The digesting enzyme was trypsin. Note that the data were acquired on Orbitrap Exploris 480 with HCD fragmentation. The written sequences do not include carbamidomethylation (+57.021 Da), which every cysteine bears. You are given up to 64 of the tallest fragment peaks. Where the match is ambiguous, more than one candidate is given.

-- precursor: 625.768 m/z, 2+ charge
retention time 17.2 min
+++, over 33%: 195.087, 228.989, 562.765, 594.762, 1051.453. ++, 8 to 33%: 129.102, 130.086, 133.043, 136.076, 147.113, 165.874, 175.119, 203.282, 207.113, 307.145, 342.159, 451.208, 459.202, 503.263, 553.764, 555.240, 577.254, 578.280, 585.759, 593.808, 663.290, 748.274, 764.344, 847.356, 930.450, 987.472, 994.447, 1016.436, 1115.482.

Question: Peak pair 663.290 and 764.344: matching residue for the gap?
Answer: For a gap of 101.054, the match is threonine (T), with residue mass 101.048.

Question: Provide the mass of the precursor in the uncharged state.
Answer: Evaluating 2 × (m/z − 1.00728) gives 1249.521 Da.

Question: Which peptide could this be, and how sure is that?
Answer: YADHTCPVCK (prob. 99%)

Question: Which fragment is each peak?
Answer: 129.102 = y1-H2O, 130.086 = y1-NH3, 133.043 = imm. C(cam), 136.076 = imm. Y, 147.113 = y1, 207.113 = a2, 307.145 = y2, 451.208 = y7++, 503.263 = y4, 663.290 = y5, 748.274 = b6, 764.344 = y6, 1016.436 = y8

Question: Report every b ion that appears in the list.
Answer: b6.

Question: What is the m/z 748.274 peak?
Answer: You are looking at b6 at m/z 748.274, which corresponds to the first 6 residues (YADHTC), charge 1+.